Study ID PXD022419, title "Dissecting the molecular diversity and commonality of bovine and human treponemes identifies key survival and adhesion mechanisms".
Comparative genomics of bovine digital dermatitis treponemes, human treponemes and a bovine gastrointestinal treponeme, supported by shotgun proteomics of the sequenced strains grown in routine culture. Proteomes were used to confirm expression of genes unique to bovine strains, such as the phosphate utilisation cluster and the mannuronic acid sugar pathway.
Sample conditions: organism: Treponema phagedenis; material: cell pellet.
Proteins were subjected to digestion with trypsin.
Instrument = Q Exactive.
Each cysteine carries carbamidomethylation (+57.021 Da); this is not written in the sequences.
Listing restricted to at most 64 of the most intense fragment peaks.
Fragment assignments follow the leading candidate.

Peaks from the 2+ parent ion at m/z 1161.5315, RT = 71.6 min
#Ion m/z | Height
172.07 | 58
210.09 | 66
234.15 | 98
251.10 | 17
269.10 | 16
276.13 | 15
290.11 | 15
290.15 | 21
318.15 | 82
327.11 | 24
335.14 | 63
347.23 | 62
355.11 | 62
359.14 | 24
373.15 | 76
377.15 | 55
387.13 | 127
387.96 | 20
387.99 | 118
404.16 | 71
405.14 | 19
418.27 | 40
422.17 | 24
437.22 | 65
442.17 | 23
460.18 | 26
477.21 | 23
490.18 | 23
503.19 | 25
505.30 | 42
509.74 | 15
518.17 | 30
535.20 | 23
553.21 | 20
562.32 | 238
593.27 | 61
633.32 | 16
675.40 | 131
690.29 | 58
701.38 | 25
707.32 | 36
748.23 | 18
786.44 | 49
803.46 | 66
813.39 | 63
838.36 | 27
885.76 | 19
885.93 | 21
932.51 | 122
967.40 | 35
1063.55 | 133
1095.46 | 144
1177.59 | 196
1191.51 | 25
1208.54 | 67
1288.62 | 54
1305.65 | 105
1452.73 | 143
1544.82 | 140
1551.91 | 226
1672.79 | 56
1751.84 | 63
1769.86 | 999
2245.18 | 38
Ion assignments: 172.07 b2 | 234.15 y2 | 251.10 int(YS) | 276.13 int(FQ) | 318.15 int(PGY) | 335.14 b3 | 347.23 y3 | 373.15 int(SMPG) | 404.16 b4-H2O | 405.14 b4-NH3 | 418.27 y4 | 422.17 b4 | 503.19 int(QNME) | 505.30 y5 | 535.20 b5-H2O | 553.21 b5 | 562.32 y6 | 593.27 int(PGYFQ) | 675.40 y7 | 707.32 int(PGYFQN) | 786.44 y8-NH3 | 803.46 y8 | 932.51 y9 | 1063.55 y10 | 1177.59 y11 | 1288.62 y12-NH3 | 1305.65 y12 | 1452.73 y13 | 1672.79 y15 | 1751.84 y16-H2O | 1769.86 y16
Top candidate: GNYSMPGYFQNMEQIGSALSK
How sure: firm
Other candidates: none found
Chemical formula: C101H152N26O33S2 | Calculated monoisotopic mass: 2321.0457 Da | Mass error: +1.2 ppm | Intensity explained: 66% | Bond coverage: 17 of 20